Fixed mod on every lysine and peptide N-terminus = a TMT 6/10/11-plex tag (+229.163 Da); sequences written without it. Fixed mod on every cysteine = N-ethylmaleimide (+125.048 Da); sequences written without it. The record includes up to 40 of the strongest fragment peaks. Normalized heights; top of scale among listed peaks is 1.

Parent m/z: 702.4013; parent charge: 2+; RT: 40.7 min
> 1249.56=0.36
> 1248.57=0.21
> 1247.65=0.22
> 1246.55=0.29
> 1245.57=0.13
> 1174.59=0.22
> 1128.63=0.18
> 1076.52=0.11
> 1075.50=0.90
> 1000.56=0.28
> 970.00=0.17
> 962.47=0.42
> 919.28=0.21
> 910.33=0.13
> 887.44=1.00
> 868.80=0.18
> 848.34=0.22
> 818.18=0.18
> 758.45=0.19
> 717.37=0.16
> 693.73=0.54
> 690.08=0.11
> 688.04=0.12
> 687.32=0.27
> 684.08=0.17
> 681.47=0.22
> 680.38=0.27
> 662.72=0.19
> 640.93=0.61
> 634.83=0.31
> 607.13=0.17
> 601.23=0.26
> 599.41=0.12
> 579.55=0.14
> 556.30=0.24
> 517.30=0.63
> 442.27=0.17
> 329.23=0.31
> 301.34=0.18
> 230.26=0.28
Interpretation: VLNMAEIQTR
Conf.: 99%
PTMs: only the fixed ones | Formula: C57[13C]4H107N16[15N]O18S | Calculated mass: 1402.7805 Da | Matched intensity: 52% | Taxon: Mus musculus | Precursor neutral mass: 1402.788 Da
Matched peaks:
301.34  a1
329.23  b1
442.27  b2
517.30  y4
556.30  b3
687.32  b4
693.73  parent-H2O^2
717.37  y6
758.45  b5
848.34  y7
887.44  b6
962.47  y8
1000.56  b7
1075.50  y9
1076.52  y9 iso1
1128.63  b8

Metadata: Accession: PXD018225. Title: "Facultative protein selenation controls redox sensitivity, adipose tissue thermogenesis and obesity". Sample from Mus musculus. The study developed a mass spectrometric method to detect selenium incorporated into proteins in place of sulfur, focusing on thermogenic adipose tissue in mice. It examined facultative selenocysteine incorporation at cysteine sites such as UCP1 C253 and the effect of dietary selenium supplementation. Proteins were digested with trypsin. Instrument: LTQ Orbitrap Velos; fragmentation: CID. Fragment tolerance: 0.5 m/z.